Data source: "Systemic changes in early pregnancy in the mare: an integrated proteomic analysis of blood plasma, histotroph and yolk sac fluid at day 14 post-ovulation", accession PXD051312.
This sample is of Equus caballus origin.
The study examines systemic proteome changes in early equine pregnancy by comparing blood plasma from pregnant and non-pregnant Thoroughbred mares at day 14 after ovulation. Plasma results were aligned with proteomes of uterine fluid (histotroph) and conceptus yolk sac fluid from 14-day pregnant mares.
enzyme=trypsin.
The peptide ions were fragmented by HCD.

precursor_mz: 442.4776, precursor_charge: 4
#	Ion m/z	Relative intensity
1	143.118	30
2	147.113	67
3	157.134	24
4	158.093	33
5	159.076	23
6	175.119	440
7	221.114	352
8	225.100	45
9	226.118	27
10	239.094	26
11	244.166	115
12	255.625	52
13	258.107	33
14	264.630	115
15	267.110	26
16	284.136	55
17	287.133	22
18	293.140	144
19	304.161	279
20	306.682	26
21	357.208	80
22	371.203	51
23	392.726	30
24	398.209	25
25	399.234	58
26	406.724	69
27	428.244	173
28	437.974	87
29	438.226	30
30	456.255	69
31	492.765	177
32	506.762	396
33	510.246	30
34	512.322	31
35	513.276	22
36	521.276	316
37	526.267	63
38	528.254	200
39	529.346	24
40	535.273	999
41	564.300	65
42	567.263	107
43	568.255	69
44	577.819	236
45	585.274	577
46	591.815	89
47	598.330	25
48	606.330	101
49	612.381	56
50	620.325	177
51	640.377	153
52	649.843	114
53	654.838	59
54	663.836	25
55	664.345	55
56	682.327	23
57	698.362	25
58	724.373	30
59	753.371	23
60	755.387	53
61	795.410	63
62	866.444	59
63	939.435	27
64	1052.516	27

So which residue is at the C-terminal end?
Arginine [R].

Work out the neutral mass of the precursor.
The calculation (m/z − 1.00728) × 4 returns 1765.881 Da.

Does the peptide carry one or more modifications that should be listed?
None to report.

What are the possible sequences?
LARDREAAEGLGSHER, firm, 99%

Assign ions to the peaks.
- y1, 175.119
- y2, 304.161
- y3²⁺, 221.114
- y4, 528.254
- y4²⁺, 264.630
- y5, 585.274
- y5²⁺, 293.140
- y6, 698.362
- b4, 456.255
- b5²⁺, 306.682
- b6²⁺, 371.203
- b7²⁺, 406.724
- b9²⁺, 506.762
- b10²⁺, 535.273
- b11²⁺, 591.815
- b12²⁺, 620.325
- b13²⁺, 663.836
- y1-NH3, 158.093
- y2-NH3, 287.133
- y4-H2O, 510.246
- y4-H2O²⁺, 255.625
- y5-H2O, 567.263
- y5-H2O²⁺, 284.136
- b6-NH3, 724.373
- b7-NH3, 795.410
- b7-NH3²⁺, 398.209
- b8-NH3, 866.444
- b10-NH3, 1052.516
- b10-H2O²⁺, 526.267
- b13-H2O²⁺, 654.838
- a2, 157.134
- prec-H2O⁴⁺, 437.974
- prec-NH3⁴⁺, 438.226
- SH internal, 225.100
- AEG internal, 258.107
- HE internal, 267.110

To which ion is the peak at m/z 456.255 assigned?
That's b4 at m/z 456.255, in other words the first 4 residues (LARD), charge 1+.

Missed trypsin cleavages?
2, C-terminal to R3 and R5.